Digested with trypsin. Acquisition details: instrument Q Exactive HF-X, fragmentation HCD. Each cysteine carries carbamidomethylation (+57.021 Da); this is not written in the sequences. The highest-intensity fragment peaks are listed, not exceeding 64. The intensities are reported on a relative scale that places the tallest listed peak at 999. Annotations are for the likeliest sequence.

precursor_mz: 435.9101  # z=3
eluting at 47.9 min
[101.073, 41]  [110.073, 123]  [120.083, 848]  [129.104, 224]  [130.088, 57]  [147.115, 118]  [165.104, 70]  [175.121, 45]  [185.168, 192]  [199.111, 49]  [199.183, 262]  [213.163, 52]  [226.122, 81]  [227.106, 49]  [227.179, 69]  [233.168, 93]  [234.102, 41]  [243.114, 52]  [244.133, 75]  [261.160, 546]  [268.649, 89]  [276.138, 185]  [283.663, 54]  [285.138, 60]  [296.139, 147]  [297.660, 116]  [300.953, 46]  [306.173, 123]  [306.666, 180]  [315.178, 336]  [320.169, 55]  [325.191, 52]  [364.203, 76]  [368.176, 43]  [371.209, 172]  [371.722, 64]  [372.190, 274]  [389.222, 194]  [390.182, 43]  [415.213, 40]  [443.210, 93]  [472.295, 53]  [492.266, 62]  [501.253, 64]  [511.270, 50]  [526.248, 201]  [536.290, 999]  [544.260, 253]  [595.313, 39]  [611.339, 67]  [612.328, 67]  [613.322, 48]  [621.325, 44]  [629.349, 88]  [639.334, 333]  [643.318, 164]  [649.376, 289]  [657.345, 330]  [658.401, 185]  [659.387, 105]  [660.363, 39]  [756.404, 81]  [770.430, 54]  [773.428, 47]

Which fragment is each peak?
  147.115 y1 +K
  261.160 y2 +N
  389.222 y3 +Q
  536.290 y4 +F
  268.649 y4++
  649.376 y5 +L
  325.191 y5++
  296.139 b3 +GTH
  443.210 b4 +F
  544.260 b5 +T
  657.345 b6 +L
  770.430 b7 +L
  129.104 y1-H2O
  130.088 y1-NH3
  244.133 y2-NH3
  371.209 y3-H2O
  372.190 y3-NH3
  526.248 b5-H2O
  639.334 b6-H2O
  320.169 b6-H2O++
  415.213 a4
  629.349 a6
  199.183 internal LL-CO
  227.179 internal LL
  243.114 internal QN
  276.138 internal FQ
  285.138 internal HF
  390.182 internal FQN
  101.073 Q immonium
  110.073 H immonium
  120.083 F immonium

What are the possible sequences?
GTHFTLLFQNK
Chance of being right: 99%

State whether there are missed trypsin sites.
None present.

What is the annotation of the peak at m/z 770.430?
It is b7 at m/z 770.430: the first 7 residues (GTHFTLL), charge 1+.

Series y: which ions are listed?
y1, y2, y3, y4 and y5.